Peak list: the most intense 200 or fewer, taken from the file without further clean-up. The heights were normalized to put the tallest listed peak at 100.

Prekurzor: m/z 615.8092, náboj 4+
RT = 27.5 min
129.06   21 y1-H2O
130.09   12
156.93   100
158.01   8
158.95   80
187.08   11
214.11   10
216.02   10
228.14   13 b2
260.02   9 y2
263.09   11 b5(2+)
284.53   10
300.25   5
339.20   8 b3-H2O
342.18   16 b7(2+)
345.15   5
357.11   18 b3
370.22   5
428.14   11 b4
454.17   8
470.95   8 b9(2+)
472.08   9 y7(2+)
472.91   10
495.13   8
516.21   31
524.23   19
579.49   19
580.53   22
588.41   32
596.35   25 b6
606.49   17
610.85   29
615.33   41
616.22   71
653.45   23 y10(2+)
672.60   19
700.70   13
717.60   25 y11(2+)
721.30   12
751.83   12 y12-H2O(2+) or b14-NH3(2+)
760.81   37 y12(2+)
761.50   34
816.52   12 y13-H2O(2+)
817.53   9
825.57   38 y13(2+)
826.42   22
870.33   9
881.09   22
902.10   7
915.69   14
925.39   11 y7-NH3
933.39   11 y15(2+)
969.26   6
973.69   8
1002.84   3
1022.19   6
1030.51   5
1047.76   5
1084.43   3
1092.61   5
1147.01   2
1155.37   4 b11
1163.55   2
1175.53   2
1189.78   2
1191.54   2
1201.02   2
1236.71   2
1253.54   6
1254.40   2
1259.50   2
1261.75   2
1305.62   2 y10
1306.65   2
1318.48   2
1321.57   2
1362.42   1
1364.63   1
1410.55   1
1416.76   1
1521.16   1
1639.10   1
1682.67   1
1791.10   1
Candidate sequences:
#1 VKEAPASQESQFTDRYPEHLK | 99%
PTMs: none; Calculated monoisotopic mass: 2459.2081 Da; Precursor error: -0.2 ppm; Matched intensity: 29%; Cleavages seen: 12 of 20; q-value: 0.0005; Measured neutral mass: 2459.208 Da; Order not shown by the fragments: V1-K2, F12-D14, R15-H19, L20-K21

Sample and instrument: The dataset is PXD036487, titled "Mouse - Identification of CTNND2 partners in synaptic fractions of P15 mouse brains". Source species: Mus musculus. Recorded for this sample: strain: Swiss; material: brain synaptic membrane fraction; time: postnatal day 15. enzyme=trypsin. The peptide ions were fragmented by HCD; the mass spectrometer was Orbitrap Fusion. MS2 resolution: low (0.5 m/z tolerance).